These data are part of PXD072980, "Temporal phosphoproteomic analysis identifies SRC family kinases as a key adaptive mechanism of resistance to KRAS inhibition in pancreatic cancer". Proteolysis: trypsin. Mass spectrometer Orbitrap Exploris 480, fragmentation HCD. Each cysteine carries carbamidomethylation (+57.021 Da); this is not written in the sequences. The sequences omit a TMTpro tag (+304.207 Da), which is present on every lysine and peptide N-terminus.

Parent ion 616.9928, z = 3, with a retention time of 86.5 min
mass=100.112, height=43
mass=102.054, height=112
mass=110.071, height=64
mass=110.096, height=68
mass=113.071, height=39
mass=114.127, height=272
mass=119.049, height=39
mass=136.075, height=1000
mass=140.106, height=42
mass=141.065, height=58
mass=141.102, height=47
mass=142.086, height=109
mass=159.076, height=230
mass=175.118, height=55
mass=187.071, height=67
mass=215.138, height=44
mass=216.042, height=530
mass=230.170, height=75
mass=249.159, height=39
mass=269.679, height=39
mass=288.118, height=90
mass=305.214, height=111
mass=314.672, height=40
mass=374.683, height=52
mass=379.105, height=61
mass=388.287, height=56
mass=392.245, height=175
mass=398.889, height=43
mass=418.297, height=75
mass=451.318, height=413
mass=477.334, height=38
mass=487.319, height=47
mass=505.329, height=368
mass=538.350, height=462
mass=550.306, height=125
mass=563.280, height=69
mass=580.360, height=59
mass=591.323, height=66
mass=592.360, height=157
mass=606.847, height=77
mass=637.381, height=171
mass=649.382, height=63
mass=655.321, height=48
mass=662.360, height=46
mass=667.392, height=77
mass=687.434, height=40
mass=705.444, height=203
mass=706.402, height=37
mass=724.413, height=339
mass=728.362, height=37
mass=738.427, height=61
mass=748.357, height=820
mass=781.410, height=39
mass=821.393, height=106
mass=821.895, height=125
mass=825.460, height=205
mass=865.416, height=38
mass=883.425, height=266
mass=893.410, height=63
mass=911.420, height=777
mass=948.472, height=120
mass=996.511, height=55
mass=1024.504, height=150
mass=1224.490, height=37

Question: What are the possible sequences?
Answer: SIY[+79.9663]YITGESK
Match probability: 0.99

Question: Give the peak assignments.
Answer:
102.054 Imm-E
136.075 Imm-Y
141.065 TG-H2O internal
159.076 TG internal
187.071 GE internal
215.138 IT internal
216.042 Imm-Y(ph)
269.679 y2 2+
288.118 TGE internal
305.214 tag ion
392.245 b1
451.318 y1
477.334 a2
487.319 b2-H2O
505.329 b2
538.350 y2
649.382 y3-H2O
667.392 y3
706.402 y4-H2O
724.413 y4
748.357 b3
825.460 y5
883.425 a4
893.410 b4-H2O
911.420 b4
996.511 a5
1024.504 b5

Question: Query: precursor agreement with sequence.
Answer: By calculation the m/z is 616.9929, which means an error of -0.1 ppm.